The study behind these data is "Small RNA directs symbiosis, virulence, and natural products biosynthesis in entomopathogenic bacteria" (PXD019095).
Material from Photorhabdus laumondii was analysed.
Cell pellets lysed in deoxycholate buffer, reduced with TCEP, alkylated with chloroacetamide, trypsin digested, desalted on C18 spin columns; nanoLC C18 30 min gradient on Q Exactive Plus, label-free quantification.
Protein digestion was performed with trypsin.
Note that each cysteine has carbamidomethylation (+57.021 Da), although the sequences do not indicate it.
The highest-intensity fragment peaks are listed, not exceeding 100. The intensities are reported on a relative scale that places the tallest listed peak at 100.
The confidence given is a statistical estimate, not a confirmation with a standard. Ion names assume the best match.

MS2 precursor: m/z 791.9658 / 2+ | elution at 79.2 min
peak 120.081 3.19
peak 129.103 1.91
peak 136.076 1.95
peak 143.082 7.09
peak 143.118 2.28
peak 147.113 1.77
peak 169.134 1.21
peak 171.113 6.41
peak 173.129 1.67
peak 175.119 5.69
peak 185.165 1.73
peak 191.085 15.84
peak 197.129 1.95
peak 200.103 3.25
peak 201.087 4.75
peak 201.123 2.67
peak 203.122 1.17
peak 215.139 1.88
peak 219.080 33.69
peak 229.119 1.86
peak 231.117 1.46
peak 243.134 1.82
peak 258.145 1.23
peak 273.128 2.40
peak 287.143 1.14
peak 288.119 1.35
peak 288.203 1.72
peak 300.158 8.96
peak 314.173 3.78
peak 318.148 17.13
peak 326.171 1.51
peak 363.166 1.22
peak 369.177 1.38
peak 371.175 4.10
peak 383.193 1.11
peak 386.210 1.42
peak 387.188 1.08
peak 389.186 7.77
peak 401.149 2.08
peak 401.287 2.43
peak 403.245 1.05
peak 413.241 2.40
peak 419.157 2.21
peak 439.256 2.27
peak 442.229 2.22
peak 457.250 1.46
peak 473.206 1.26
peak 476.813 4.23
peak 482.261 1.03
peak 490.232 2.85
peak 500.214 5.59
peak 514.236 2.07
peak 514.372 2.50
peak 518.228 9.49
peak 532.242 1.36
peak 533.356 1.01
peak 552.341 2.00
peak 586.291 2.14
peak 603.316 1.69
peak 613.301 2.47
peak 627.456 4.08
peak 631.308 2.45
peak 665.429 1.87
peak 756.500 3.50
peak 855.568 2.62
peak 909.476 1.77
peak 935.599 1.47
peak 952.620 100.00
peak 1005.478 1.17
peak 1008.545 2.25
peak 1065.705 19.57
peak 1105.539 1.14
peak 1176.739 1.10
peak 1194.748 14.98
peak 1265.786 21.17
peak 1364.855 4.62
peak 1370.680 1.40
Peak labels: 175.119 -> y1; 288.203 -> y2; 401.287 -> y3; 514.372 -> y4; 627.456 -> y5; 756.500 -> y6; 855.568 -> y7; 952.620 -> y8; 476.813 -> y8^2; 1065.705 -> y9; 533.356 -> y9^2; 1194.748 -> y10; 1265.786 -> y11; 1364.855 -> y12; 219.080 -> b2; 318.148 -> b3; 389.186 -> b4; 518.228 -> b5; 631.308 -> b6; 935.599 -> y8-NH3; 1176.739 -> y10-H2O; 371.175 -> b4-H2O; 500.214 -> b5-H2O; 613.301 -> b6-H2O; 191.085 -> a2; 490.232 -> a5; 603.316 -> a6; 143.118 -> VA-CO internal; 169.134 -> PV-CO internal; 171.113 -> VA internal; 197.129 -> PV internal; 201.087 -> AE internal; 201.123 -> VE-CO internal; 203.122 -> MV-CO internal; 215.139 -> EL-CO internal; 229.119 -> VE internal; 231.117 -> MV internal; 243.134 -> EL internal; 300.158 -> VAE internal; 314.173 -> AEL internal; 326.171 -> PVE internal; 413.241 -> VAEL internal; 439.256 -> ELPV internal; 552.341 -> PVEII internal; 665.429 -> PVEIIL internal
Sequence: SMVAELPVEIILLR
Assignment confidence: very high, 99%
PTMs: none
Mass error: +0.4 ppm
Matched intensity: 85%
Bonds covered: 12 of 13
Source protein: Nuclease SbcCD subunit D (sbcD, A0A6L9JLP4)
Taxon: Photorhabdus laumondii
Measured neutral mass: 1581.917 Da